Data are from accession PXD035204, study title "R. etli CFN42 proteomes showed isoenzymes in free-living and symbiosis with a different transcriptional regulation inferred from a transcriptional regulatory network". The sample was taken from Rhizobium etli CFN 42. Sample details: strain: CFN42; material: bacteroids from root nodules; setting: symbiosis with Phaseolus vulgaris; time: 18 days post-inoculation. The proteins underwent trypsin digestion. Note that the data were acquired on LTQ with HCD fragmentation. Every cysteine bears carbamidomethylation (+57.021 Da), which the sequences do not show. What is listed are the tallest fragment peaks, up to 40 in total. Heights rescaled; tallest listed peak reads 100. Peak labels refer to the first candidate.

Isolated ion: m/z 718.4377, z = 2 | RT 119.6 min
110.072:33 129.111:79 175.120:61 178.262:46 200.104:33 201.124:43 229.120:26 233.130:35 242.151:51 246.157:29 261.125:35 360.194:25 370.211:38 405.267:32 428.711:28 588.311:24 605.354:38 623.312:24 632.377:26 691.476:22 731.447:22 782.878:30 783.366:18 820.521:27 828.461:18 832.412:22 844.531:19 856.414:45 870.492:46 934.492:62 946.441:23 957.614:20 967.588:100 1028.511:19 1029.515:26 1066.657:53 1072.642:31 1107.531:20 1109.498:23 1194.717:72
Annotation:
y1 +R	175.120
y6	632.377
y7 +V	731.447
y8 +L	844.531
y9 +L	957.614
y10 +D	1072.642
y11²⁺ +H	605.354
imm(H)	110.072
First choice: LIHDLLVGTVTVR
Match confidence: 99%
Formula: C65H114N18O18 | Calculated monoisotopic mass: 1434.8558 Da | Share of listed intensity explained: 18% | Bonds covered: 7 of 12 | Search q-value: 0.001 | Protein match: Hypothetical conserved membrane protein (RHE_CH01503, Q2KA30) | Position in protein: 138-150 | Species: Rhizobium etli